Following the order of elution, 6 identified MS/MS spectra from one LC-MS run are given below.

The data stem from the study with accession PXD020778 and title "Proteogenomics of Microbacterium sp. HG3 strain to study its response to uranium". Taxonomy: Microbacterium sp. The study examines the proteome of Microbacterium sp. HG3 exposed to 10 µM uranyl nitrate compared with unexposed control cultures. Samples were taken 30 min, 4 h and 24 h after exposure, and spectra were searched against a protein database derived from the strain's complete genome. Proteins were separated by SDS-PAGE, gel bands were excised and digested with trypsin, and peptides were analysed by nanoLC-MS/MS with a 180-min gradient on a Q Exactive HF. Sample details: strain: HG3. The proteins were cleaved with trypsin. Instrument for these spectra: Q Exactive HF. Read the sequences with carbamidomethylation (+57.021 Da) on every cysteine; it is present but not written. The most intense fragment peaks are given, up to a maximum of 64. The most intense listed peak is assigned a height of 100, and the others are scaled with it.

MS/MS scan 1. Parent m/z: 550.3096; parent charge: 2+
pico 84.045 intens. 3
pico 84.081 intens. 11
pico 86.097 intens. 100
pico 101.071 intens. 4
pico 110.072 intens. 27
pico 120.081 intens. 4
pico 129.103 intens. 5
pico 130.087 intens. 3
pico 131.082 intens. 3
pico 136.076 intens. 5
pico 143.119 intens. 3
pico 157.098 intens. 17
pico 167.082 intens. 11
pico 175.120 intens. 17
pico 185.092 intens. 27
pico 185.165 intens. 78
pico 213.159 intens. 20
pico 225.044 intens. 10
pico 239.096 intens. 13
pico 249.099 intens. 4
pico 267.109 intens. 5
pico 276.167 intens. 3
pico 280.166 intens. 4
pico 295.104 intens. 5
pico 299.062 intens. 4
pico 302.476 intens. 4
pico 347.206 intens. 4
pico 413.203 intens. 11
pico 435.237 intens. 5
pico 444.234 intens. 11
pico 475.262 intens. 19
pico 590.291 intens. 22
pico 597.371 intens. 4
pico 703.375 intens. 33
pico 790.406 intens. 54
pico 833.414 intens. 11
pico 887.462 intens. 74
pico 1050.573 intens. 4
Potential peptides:
1. VIPSLDQATR (confidence 99%)
Modifications: none; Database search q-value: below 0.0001
Marked peaks:
pico 84.045 intens. 3 immonium Q-NH3
pico 84.081 intens. 11 ?
pico 86.097 intens. 100 immonium L/I
pico 101.071 intens. 4 immonium Q
pico 110.072 intens. 27 ?
pico 120.081 intens. 4 ?
pico 129.103 intens. 5 ?
pico 130.087 intens. 3 ?
pico 131.082 intens. 3 ?
pico 136.076 intens. 5 ?
pico 143.119 intens. 3 ?
pico 157.098 intens. 17 int. PS-CO
pico 167.082 intens. 11 int. PS-H2O
pico 175.120 intens. 17 y1
pico 185.092 intens. 27 int. PS
pico 185.165 intens. 78 a2
pico 213.159 intens. 20 b2
pico 225.044 intens. 10 ?
pico 239.096 intens. 13 ?
pico 249.099 intens. 4 ?
pico 267.109 intens. 5 ?
pico 276.167 intens. 3 y2
pico 280.166 intens. 4 ?
pico 295.104 intens. 5 ?
pico 299.062 intens. 4 ?
pico 302.476 intens. 4 ?
pico 347.206 intens. 4 y3
pico 413.203 intens. 11 int. PSLD
pico 435.237 intens. 5 ?
pico 444.234 intens. 11 y8^2
pico 475.262 intens. 19 y4
pico 590.291 intens. 22 y5
pico 597.371 intens. 4 ?
pico 703.375 intens. 33 y6
pico 790.406 intens. 54 y7
pico 833.414 intens. 11 ?
pico 887.462 intens. 74 y8
pico 1050.573 intens. 4 ?

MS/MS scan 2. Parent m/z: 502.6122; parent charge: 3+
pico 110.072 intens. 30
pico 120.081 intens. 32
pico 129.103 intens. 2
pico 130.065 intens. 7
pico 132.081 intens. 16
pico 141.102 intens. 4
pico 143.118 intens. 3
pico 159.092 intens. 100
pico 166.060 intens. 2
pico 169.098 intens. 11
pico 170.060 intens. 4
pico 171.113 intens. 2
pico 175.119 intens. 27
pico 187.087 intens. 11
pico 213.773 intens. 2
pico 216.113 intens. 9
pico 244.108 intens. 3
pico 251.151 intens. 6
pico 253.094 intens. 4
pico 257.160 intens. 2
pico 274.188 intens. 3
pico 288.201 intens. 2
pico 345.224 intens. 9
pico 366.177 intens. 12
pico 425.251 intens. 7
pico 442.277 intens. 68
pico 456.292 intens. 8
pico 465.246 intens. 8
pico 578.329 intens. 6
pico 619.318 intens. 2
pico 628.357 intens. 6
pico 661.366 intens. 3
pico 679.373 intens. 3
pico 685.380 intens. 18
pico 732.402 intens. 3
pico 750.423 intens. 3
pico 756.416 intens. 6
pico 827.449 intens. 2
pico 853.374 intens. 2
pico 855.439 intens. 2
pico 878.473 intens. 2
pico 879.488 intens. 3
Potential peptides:
1. LHDVLTAAGWPAVR (confidence 99%)
Modifications: none; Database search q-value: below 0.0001
Marked peaks:
pico 110.072 intens. 30 immonium H
pico 120.081 intens. 32 ?
pico 129.103 intens. 2 ?
pico 130.065 intens. 7 ?
pico 132.081 intens. 16 ?
pico 141.102 intens. 4 int. PA-CO
pico 143.118 intens. 3 int. AV-CO
pico 159.092 intens. 100 immonium W
pico 166.060 intens. 2 ?
pico 169.098 intens. 11 int. PA
pico 170.060 intens. 4 ?
pico 171.113 intens. 2 int. AV
pico 175.119 intens. 27 y1
pico 187.087 intens. 11 ?
pico 213.773 intens. 2 ?
pico 216.113 intens. 9 int. GW-CO
pico 244.108 intens. 3 int. GW
pico 251.151 intens. 6 b2
pico 253.094 intens. 4 int. HD
pico 257.160 intens. 2 y2-NH3
pico 274.188 intens. 3 y2
pico 288.201 intens. 2 ?
pico 345.224 intens. 9 y3
pico 366.177 intens. 12 b3
pico 425.251 intens. 7 y4-NH3
pico 442.277 intens. 68 y4
pico 456.292 intens. 8 ?
pico 465.246 intens. 8 b4
pico 578.329 intens. 6 b5
pico 619.318 intens. 2 ?
pico 628.357 intens. 6 y5
pico 661.366 intens. 3 b6-H2O
pico 679.373 intens. 3 b6
pico 685.380 intens. 18 y6
pico 732.402 intens. 3 b7-H2O
pico 750.423 intens. 3 ?
pico 756.416 intens. 6 y7
pico 827.449 intens. 2 y8
pico 853.374 intens. 2 ?
pico 855.439 intens. 2 ?
pico 878.473 intens. 2 b9
pico 879.488 intens. 3 ?

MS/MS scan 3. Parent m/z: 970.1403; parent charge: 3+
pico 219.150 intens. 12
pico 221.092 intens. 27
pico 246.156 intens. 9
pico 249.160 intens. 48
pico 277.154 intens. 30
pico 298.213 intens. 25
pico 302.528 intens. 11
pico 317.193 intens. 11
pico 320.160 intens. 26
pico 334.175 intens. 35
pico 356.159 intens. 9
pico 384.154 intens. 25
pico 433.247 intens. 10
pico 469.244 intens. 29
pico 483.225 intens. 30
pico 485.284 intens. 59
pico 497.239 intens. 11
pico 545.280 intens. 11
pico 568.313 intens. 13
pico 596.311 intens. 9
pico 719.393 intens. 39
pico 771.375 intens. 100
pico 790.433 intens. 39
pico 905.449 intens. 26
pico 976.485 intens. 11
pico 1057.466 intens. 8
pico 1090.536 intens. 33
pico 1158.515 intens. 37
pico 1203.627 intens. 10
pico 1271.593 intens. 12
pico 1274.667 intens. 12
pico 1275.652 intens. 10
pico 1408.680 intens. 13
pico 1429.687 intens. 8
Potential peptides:
1. VVVFDGTGYAGYYNQAINADAPHPAAAR (confidence 90%)
Modifications: none; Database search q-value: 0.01
Marked peaks:
pico 219.150 intens. 12 ?
pico 221.092 intens. 27 ?
pico 246.156 intens. 9 y2
pico 249.160 intens. 48 ?
pico 277.154 intens. 30 ?
pico 298.213 intens. 25 b3
pico 302.528 intens. 11 ?
pico 317.193 intens. 11 y3
pico 320.160 intens. 26 ?
pico 334.175 intens. 35 ?
pico 356.159 intens. 9 ?
pico 384.154 intens. 25 int. GYY
pico 433.247 intens. 10 ?
pico 469.244 intens. 29 ?
pico 483.225 intens. 30 ?
pico 485.284 intens. 59 y5
pico 497.239 intens. 11 ?
pico 545.280 intens. 11 ?
pico 568.313 intens. 13 ?
pico 596.311 intens. 9 ?
pico 719.393 intens. 39 y7
pico 771.375 intens. 100 ?
pico 790.433 intens. 39 y8
pico 905.449 intens. 26 y9
pico 976.485 intens. 11 y10
pico 1057.466 intens. 8 ?
pico 1090.536 intens. 33 y11
pico 1158.515 intens. 37 ?
pico 1203.627 intens. 10 y12
pico 1271.593 intens. 12 ?
pico 1274.667 intens. 12 y13
pico 1275.652 intens. 10 ?
pico 1408.680 intens. 13 ?
pico 1429.687 intens. 8 ?
Apparently also in the isolation window: IYGYVLGGGVTADAYHITGNDPEGNGAAR (3+), giving b2 277.15, b3 334.18, b4 497.24, y6 545.28, b5 596.31, y8 771.38, y11 1057.47, y12 1158.52, y13 1271.59

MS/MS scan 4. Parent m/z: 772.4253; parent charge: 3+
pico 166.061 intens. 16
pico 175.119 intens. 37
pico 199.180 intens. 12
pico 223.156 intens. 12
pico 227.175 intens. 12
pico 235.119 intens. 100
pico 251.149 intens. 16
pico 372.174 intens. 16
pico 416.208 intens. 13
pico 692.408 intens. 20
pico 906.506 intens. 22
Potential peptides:
1. PHHLLLADPDTAKDVLTFVGR (confidence 90%)
Modifications: none; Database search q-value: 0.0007
Marked peaks:
pico 166.061 intens. 16 ?
pico 175.119 intens. 37 y1
pico 199.180 intens. 12 int. LL-CO
pico 223.156 intens. 12 int. HL-CO
pico 227.175 intens. 12 int. LL
pico 235.119 intens. 100 b2
pico 251.149 intens. 16 int. HL
pico 372.174 intens. 16 b3
pico 416.208 intens. 13 ?
pico 692.408 intens. 20 y6
pico 906.506 intens. 22 y8

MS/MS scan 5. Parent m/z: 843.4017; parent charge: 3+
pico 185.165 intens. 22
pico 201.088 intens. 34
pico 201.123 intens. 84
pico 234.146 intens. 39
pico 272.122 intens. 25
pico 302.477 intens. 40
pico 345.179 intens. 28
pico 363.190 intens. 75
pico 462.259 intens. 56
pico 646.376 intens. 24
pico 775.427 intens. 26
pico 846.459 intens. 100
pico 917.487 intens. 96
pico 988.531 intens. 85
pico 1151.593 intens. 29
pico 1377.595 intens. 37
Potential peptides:
1. SLTDAETGSISADEYAAAEALVESK (confidence 90%)
Modifications: none; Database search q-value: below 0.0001
Marked peaks:
pico 185.165 intens. 22 ?
pico 201.088 intens. 34 int. AE
pico 201.123 intens. 84 b2
pico 234.146 intens. 39 y2
pico 272.122 intens. 25 int. AAE
pico 302.477 intens. 40 ?
pico 345.179 intens. 28 y3-H2O
pico 363.190 intens. 75 y3
pico 462.259 intens. 56 y4
pico 646.376 intens. 24 y6
pico 775.427 intens. 26 y7
pico 846.459 intens. 100 y8
pico 917.487 intens. 96 y9
pico 988.531 intens. 85 y10
pico 1151.593 intens. 29 y11
pico 1377.595 intens. 37 b14

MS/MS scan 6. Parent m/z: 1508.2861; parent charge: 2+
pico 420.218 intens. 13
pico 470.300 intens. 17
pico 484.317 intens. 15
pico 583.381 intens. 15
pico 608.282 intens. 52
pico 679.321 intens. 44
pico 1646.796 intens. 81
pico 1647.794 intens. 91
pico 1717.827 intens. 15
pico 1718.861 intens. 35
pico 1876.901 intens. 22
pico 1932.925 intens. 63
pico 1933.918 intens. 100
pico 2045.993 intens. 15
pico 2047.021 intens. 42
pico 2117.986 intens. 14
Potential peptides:
1. IVVTGIGATSAIGGTAPENWTNLLAGMSGTR (confidence 90%)
Modifications: none; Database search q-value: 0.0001
Marked peaks:
pico 420.218 intens. 13 y4
pico 470.300 intens. 17 b5
pico 484.317 intens. 15 ?
pico 583.381 intens. 15 b6
pico 608.282 intens. 52 y6
pico 679.321 intens. 44 y7
pico 1646.796 intens. 81 y15
pico 1647.794 intens. 91 y15 isotope
pico 1717.827 intens. 15 y16
pico 1718.861 intens. 35 ?
pico 1876.901 intens. 22 ?
pico 1932.925 intens. 63 y19
pico 1933.918 intens. 100 y19 isotope
pico 2045.993 intens. 15 y20
pico 2047.021 intens. 42 ?
pico 2117.986 intens. 14 ?